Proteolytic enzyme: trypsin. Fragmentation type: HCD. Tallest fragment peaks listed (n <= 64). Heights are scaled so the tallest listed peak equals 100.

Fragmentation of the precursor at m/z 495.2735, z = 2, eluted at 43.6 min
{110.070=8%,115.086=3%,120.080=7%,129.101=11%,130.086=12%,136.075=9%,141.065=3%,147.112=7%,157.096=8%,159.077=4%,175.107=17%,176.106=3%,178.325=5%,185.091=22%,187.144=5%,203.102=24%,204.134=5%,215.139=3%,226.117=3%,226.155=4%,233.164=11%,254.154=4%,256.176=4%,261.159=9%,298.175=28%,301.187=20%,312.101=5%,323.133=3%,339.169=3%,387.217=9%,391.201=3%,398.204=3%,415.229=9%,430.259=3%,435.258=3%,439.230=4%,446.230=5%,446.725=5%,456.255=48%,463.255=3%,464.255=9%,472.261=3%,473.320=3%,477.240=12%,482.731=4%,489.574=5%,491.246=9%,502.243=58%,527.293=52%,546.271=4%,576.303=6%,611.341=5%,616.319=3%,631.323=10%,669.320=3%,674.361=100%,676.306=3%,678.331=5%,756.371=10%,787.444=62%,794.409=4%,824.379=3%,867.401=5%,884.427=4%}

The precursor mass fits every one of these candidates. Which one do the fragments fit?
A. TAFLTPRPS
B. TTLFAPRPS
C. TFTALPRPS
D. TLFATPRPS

Pick B, TTLFAPRPS.

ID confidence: 0.99
Fragment matches:
mz,ion
120.080,imm. F
175.107,a2
185.091,b2-H2O
187.144,internal TL-CO
203.102,b2
215.139,internal TL
233.164,internal LF-CO
261.159,internal LF
298.175,b3-H2O
435.258,a4
439.230,y4-NH3
456.255,y4
463.255,b4
527.293,y5
674.361,y6
787.444,b7